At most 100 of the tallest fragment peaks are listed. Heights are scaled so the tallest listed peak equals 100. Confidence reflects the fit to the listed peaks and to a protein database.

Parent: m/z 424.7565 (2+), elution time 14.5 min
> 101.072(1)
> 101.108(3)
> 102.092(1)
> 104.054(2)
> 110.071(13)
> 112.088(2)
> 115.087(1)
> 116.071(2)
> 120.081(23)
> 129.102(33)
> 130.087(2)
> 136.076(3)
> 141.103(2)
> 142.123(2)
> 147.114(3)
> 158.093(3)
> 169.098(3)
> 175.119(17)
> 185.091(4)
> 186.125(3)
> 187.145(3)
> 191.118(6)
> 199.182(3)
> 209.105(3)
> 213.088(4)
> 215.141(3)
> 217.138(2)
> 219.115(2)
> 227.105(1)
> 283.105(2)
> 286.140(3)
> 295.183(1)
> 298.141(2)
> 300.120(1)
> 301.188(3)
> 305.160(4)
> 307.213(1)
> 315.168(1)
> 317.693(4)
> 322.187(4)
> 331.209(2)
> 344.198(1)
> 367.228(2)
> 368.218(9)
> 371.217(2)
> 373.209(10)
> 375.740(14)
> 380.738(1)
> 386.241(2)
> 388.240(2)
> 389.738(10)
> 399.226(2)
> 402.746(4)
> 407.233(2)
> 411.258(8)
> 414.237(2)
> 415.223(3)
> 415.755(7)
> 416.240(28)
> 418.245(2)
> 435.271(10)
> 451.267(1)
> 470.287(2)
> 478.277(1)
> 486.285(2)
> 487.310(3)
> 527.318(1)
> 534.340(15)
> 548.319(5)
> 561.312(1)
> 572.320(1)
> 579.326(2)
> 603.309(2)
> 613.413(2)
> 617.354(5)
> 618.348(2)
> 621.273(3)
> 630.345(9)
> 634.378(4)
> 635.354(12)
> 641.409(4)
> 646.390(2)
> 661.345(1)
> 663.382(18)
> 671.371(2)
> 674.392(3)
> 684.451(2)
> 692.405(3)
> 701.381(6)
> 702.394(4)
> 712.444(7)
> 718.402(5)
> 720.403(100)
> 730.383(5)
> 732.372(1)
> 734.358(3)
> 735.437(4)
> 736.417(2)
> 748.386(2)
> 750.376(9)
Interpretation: KGEVLFR [90%]
PTMs: none
Elemental formula: C39H65N11O10
Error: +8.1 ppm
Cleavages seen: 6 of 6
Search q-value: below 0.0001
Protein match: Efflux transporter, RND family, MFP subunit (Amuc_0219, B2UMB3)
Location: 113-119
Organism: Akkermansia muciniphila
Precursor neutral mass: 847.498 Da
Order not fixed by the main ion series: none
Fragment annotation: 175.119: y1; 322.187: y2; 435.271: y3; 534.340: y4; 663.382: y5; 720.403: y6; 186.125: b2; 315.168: b3; 414.237: b4; 527.318: b5; 674.392: b6; 158.093: y1-NH3; 305.160: y2-NH3; 418.245: y3-NH3; 702.394: y6-H2O; 169.098: b2-NH3; 298.141: b3-NH3; 101.108: a1; 386.241: a4; 646.390: a6; 416.240: parent-NH3^2; 286.140: internal-GEV; 399.226: internal-GEVL; 112.088: imm. R-NH3; 120.081: imm. F

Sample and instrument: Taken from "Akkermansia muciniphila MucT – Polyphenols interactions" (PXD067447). The sample was obtained from Akkermansia muciniphila ATCC BAA-835. Sample conditions: strain: MucT (ATCC BAA-835); material: cells; medium: basal medium; treatment: vehicle control; time: 21 h. The peptides come from proteins digested with trypsin. The peptide ions were fragmented by HCD; the mass spectrometer was Orbitrap Exploris 480.